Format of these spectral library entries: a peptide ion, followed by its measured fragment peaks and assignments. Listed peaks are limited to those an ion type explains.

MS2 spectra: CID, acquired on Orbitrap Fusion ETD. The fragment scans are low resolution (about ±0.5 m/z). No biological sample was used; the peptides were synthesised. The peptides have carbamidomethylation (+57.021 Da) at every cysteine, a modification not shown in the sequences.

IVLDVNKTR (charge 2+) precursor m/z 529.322
423.39   999 (y7 2+)
845.52   681 (y7)
732.42   295 (y6)
472.91   287 (y8 2+)
846.52   241 (y7 isotope)
185.17   185 (a2)
518.39   181 (y4)
213.17   178 (b2)
617.35   154 (y5)
733.49   81 (y6 isotope)
441.28   77 (b4)
276.21   58 (y2)
366.89   48 (y6 2+)
618.33   46 (y5 isotope)
764.50   40 (b7-H2O)
636.37   37 (b6-H2O)
828.47   36 (y7-NH3)
404.37   33 (y3)
Posterior probability: 0.99

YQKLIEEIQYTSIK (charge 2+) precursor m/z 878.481
1223.62   999 (y10)
733.11   959 (y12 2+)
1110.57   895 (y9)
1336.70   622 (y11)
1224.62   390 (y10 isotope)
533.33   362 (b4)
981.55   355 (y8)
1111.54   321 (y9 isotope)
646.44   299 (b5)
869.65   290 (prec-H2O 2+)
1337.71   286 (y11 isotope)
739.43   224 (y6)
852.53   223 (y7)
1464.78   222 (y12)
775.46   191 (b6)
611.35   177 (y5)
515.32   138 (b4-H2O)
1145.63   132 (b9)
292.18   121 (b2)
1017.54   121 (b8)
982.53   118 (y8 isotope)
1465.80   109 (y12 isotope)
1409.78   91 (b11)
1308.59   85 (b10)
534.35   77 (b4 isotope)
448.29   76 (y4)
904.46   72 (b7)
740.47   71 (y6 isotope)
Posterior probability: 0.99

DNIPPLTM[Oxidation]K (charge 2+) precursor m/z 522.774
702.41   999 (y6)
703.39   362 (y6 isotope)
343.18   345 (b3)
230.09   296 (b2)
315.19   118 (a3)
513.79   52 (prec-H2O 2+)
395.22   44 (y3)
650.35   35 (b6)
212.10   34 (b2-H2O)
351.83   31 (y6 2+)
815.50   30 (y7)
605.36   24 (y5)
408.44   22 (y7 2+)
816.48   14 (y7 isotope)
325.19   12 (b3-H2O)
651.34   11 (b6 isotope)
Posterior probability: 0.99

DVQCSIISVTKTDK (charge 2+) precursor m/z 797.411
788.20   999 (prec-H2O 2+)
778.50   414 (y7)
891.49   295 (y8)
592.41   195 (y5)
685.31   194 (b6-H2O)
1251.65   190 (y11)
690.58   180 (y12 2+)
1091.68   173 (y10)
892.49   154 (y8 isotope)
760.45   109 (y7-H2O)
Posterior probability: 0.99

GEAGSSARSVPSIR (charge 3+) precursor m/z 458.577
472.29   999 (y4)
451.80   885 (b10 2+)
594.32   839 (y12 2+)
558.93   367 (y11 2+)
443.35   354 (y8 2+)
473.28   252 (y4 isotope)
187.10   170 (b2)
434.34   133 (y8-H2O 2+)
236.76   107 (y4 2+)
585.56   83 (y12-H2O 2+)
258.16   75 (b3)
530.44   67 (y10 2+)
159.03   53 (a2)
902.45   47 (b10)
486.77   46 (y9 2+)
489.35   40 (b6)
358.87   37 (b8 2+)
Posterior probability: 0.99